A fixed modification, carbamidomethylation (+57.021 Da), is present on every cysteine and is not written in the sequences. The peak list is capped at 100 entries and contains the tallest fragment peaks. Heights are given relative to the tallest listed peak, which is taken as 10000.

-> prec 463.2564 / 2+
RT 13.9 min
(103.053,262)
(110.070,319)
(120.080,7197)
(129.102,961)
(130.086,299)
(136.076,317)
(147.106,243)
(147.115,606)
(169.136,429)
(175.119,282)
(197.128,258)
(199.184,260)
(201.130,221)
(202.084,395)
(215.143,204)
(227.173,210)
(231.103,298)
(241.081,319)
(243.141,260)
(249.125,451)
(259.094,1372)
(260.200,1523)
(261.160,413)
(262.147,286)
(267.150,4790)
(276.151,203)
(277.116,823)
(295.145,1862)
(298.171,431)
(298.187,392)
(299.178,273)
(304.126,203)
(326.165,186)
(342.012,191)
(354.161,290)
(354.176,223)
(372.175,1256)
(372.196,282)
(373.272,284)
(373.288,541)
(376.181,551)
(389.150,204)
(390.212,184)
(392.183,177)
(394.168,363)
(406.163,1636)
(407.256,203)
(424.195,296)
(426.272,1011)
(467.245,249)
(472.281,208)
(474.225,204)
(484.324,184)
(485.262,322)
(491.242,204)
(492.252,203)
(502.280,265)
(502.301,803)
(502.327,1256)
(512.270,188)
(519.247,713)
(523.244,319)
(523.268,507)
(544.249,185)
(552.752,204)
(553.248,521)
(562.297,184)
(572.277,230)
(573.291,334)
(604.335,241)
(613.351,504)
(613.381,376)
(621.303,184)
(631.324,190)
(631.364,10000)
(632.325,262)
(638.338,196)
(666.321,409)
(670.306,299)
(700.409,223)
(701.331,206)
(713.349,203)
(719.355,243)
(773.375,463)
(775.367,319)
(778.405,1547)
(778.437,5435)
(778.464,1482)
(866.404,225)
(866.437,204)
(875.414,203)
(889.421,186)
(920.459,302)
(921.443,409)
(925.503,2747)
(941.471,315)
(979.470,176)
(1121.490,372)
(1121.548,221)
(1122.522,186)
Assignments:
147.115	y1+ +K
260.200	y2+ +L
373.288	y3+ +I
502.327	y4+ +E
631.364	y5+ +E
778.437	y6+ +F
295.145	b2+ +FF
424.195	b3+ +E
666.321	b5+ +EI
130.086	y1-NH3+
484.324	y4-H2O+
613.351	y5-H2O+
267.150	a2+
259.094	int EE
406.163	int FEE
485.262	int EEIL
519.247	int FEEI
120.080	imm(F)
Ranked matches:
- FFEEILK (98%)
Formula: C46H68N8O12
Calculated monoisotopic mass: 924.4957 Da
Mass error: +2.8 ppm
Bond coverage: 6 of 6
Neutral mass: 924.498 Da
Residues the ladder does not order: none

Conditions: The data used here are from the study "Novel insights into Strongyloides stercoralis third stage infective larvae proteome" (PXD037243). Sample source (organism): Strongyloides stercoralis. Experimental condition: material: infective third-stage larvae (iL3); time: 3 days agar plate culture; extract: RapiGest SF in TEAB lysate, tryptic digest. The digestion used trypsin. The spectra were recorded on TripleTOF 5600.